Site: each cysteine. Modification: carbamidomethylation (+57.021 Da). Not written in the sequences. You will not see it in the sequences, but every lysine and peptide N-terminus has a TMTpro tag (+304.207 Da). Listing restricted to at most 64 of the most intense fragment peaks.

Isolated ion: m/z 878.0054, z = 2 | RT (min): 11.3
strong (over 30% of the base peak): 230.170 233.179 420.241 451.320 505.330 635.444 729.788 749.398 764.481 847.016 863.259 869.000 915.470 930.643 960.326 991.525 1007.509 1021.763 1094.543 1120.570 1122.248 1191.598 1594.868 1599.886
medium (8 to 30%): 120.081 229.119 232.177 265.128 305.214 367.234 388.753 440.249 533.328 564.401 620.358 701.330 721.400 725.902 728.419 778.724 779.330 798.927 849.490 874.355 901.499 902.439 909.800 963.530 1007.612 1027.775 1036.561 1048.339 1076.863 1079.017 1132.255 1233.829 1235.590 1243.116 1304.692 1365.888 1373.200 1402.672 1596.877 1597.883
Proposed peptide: DLSEELEALK (0.99)
Mods: only the fixed ones
Molecular formula: C65[13C]14H133N13[15N]4O26
Calculated mass: 1753.9959 Da
Explained intensity: 38%
Cleavages seen: 8 of 9
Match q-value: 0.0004
Taxon: Homo sapiens
Stretches of unproven order: E5-L6
Peak annotations: 305.214 is cleaved tag, 420.241 is b1+, 451.320 is y1+, 505.330 is a2+, 533.328 is b2+, 564.401 is y2+, 620.358 is b3+, 635.444 is y3+, 721.400 is a4+, 749.398 is b4+, 764.481 is y4+, 869.000 is precursor-H2O++, 963.530 is a6+, 991.525 is b6+, 1120.570 is b7+, 1191.598 is b8+, 1304.692 is b9+

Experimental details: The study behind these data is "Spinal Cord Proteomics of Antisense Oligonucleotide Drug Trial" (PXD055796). The sample was prepared from Homo sapiens. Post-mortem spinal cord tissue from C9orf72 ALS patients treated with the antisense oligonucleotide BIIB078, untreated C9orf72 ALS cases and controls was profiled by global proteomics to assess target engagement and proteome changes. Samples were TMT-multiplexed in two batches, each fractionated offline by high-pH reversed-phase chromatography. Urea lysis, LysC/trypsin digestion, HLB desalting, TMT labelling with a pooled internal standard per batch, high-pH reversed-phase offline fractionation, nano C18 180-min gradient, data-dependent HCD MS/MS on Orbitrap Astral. Experimental condition: run type: fraction series; material: spinal cord tissue; extract: high-pH reversed-phase peptide fraction; fraction: 60. Proteins were digested with trypsin. Note that the data were acquired on Orbitrap Astral with HCD fragmentation.